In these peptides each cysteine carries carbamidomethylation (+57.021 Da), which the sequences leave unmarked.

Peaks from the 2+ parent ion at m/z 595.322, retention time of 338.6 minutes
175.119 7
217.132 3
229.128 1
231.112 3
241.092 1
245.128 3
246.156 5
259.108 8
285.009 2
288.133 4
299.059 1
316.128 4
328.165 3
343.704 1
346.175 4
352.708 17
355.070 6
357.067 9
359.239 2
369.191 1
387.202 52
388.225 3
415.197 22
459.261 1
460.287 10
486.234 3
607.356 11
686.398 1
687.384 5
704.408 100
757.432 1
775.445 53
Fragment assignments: 175.119: y1 | 217.132: PF-CO internal | 229.128: y2-NH3 | 231.112: a2 | 245.128: PF internal | 246.156: y2 | 259.108: b2 | 288.133: a3 | 316.128: b3 | 328.165: PFT-H2O internal | 343.704: y6-H2O++ | 346.175: PFT internal | 352.708: y6++ | 359.239: y3 | 387.202: a4 | 388.225: y7++ | 415.197: b4 | 459.261: PFTI internal | 460.287: y4 | 486.234: b5 | 607.356: y5 | 686.398: y6-H2O | 687.384: y6-NH3 | 704.408: y6 | 757.432: y7-H2O | 775.445: y7
Candidate: (-17.03)-QFGVAPFTIAR
ID confidence: very strong, 99%
Mods: cyclisation to pyroglutamate on the N-terminus
Formula: C57H84N14O14
Cleavages seen: 9 of 10
Protein: Collagen alpha-3(VI) chain (COL6A3, P12111)
Location: 1361-1371
Protein's organism: Homo sapiens
Measured neutral mass: 1188.629 Da

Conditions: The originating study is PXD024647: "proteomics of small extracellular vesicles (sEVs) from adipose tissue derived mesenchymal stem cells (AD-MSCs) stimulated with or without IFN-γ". The analysed material came from Homo sapiens. The sample: strain: adipose tissue-derived mesenchymal stem cells (passage 4); material: small extracellular vesicles from culture supernatant; treatment: interferon gamma pre-conditioning; medium: serum-free advanced DMEM with GlutaMAX; time: 48 h conditioning; extract: ultracentrifugation-enriched small extracellular vesicles, tryptic digest. Proteins were cut into peptides with trypsin. Instrument for these spectra: Q Exactive HF.